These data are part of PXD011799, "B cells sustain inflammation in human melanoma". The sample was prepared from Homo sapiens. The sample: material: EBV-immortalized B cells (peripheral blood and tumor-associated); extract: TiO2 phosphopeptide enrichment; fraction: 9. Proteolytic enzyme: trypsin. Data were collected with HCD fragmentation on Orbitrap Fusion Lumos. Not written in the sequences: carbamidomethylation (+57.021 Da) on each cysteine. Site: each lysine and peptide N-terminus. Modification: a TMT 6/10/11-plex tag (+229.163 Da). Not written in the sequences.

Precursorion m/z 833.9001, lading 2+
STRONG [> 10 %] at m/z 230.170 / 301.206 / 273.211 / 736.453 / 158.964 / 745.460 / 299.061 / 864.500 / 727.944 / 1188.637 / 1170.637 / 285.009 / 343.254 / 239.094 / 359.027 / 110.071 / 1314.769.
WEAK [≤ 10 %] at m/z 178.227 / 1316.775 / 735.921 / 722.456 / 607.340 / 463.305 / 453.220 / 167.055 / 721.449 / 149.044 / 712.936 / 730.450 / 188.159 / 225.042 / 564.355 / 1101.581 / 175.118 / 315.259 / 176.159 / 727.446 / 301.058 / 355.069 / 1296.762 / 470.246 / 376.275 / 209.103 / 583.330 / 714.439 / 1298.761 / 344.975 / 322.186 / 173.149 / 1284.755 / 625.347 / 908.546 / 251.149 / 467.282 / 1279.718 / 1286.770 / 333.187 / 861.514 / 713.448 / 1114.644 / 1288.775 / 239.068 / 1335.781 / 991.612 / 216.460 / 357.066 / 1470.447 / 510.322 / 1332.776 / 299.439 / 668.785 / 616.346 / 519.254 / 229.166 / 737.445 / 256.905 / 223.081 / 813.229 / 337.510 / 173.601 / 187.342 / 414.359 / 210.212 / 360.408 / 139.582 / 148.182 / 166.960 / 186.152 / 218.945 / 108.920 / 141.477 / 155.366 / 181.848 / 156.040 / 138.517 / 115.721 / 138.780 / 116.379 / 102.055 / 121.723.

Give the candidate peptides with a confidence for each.
APS[Phospho]AS[Phospho]PLALHASR
ID confidence: secure

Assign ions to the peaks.
110.071 is immonium H, 175.118 is y1, 230.170 is cleaved tag, 273.211 is a1, 301.206 is b1, 333.187 is y3, 453.220 is y4-NH3, 467.282 is b3-H3PO4, 470.246 is y4, 583.330 is y5, 864.500 is y8

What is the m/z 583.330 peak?
That's y5 at m/z 583.330, in other words the last 5 residues (LHASR), charge 1+.

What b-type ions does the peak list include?
b1.

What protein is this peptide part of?
MICAL-like protein 1 (MICALL1, Q8N3F8), residues 482 to 494.

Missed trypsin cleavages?
None.